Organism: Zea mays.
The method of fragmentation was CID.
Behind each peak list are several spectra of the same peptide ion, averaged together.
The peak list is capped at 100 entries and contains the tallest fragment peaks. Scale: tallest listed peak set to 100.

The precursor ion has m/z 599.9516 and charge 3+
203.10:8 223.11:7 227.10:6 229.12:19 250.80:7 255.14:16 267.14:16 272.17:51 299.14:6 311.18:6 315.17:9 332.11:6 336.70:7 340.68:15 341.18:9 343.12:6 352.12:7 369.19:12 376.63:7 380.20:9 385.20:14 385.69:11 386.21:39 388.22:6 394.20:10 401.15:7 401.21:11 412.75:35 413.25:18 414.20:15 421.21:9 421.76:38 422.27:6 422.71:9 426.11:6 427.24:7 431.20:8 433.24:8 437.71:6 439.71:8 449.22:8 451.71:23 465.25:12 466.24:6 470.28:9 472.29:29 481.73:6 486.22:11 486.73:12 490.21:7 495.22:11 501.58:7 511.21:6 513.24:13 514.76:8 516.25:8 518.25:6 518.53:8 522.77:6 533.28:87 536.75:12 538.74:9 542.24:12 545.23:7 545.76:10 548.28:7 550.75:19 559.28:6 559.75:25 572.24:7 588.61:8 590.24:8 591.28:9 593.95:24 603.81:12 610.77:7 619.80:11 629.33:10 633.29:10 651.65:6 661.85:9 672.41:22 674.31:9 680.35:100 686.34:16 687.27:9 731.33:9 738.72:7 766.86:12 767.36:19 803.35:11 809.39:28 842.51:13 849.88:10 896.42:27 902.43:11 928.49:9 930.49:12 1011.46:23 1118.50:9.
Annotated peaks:
272.17 y2 +PR
386.21 y3 +N
533.28 y4 +F
267.14 y4++
680.35 y5 +F
340.68 y5++
809.39 y6 +E
896.42 y7 +S
1011.46 y8 +D
849.88 y15++
229.12 b2 +VE
629.33 b6
315.17 b6++
686.34 b7 +G
394.20 b8++ +T
902.43 b9 +D
451.71 b9++
495.22 b10++ +S
1118.50 b11 +E
559.75 b11++
633.29 b12++ +F
255.14 y2-NH3
369.19 y3-NH3
516.25 y4-NH3
439.71 y7-H2O++
385.20 b8-H2O++
385.69 b8-NH3++
486.22 b10-H2O++
486.73 b10-NH3++
550.75 b11-H2O++
803.35 b15-H2O++
593.95 precursor-H2O+++
332.11 internal-DSE
401.21 internal-KGTN
511.21 internal-SEFF
341.18 y5++ isotope
Assignment: VEKGTNGTDSEFFNPR (99%)
Mods: none | Molecular formula: C77H116N22O28 | Calculated mass: 1796.8329 Da | Bond coverage: 11 of 15 | Residues whose order the peaks leave open: K3-N6, P15-R16